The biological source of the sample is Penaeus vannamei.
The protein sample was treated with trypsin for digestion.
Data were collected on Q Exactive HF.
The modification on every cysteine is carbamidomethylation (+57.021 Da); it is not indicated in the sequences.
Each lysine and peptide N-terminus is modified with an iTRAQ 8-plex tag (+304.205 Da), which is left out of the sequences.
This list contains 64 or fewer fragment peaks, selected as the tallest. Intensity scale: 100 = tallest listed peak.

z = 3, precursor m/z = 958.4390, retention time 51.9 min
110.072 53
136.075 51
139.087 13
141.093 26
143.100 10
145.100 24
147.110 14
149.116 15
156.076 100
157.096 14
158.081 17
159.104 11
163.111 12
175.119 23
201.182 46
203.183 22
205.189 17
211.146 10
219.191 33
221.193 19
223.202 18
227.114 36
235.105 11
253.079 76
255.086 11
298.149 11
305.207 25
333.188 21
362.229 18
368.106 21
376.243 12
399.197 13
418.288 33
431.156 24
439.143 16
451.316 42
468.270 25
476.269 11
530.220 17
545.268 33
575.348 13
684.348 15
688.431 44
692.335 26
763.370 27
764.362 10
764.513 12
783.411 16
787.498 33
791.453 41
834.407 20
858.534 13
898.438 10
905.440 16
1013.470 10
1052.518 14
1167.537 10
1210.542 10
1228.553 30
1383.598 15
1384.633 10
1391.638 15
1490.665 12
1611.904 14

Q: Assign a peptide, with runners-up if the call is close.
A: YSEVDDSQYVSEDFAAAFPDASR (prob. 0.99)

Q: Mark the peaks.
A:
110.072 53 none
136.075 51 Y immonium
139.087 13 none
141.093 26 none
143.100 10 none
145.100 24 none
147.110 14 none
149.116 15 none
156.076 100 none
157.096 14 none
158.081 17 none
159.104 11 none
163.111 12 none
175.119 23 y1
201.182 46 none
203.183 22 none
205.189 17 none
211.146 10 none
219.191 33 none
221.193 19 none
223.202 18 none
227.114 36 none
235.105 11 none
253.079 76 none
255.086 11 none
298.149 11 none
305.207 25 none
333.188 21 y3
362.229 18 none
368.106 21 none
376.243 12 none
399.197 13 none
418.288 33 none
431.156 24 none
439.143 16 none
451.316 42 none
468.270 25 b1
476.269 11 none
530.220 17 none
545.268 33 y5
575.348 13 none
684.348 15 b3
688.431 44 none
692.335 26 y6
763.370 27 y7
764.362 10 none
764.513 12 none
783.411 16 b4
787.498 33 none
791.453 41 none
834.407 20 y8
858.534 13 none
898.438 10 b5
905.440 16 y9
1013.470 10 b6
1052.518 14 y10
1167.537 10 y11
1210.542 10 b8-H2O
1228.553 30 b8
1383.598 15 y13
1384.633 10 none
1391.638 15 b9
1490.665 12 none
1611.904 14 none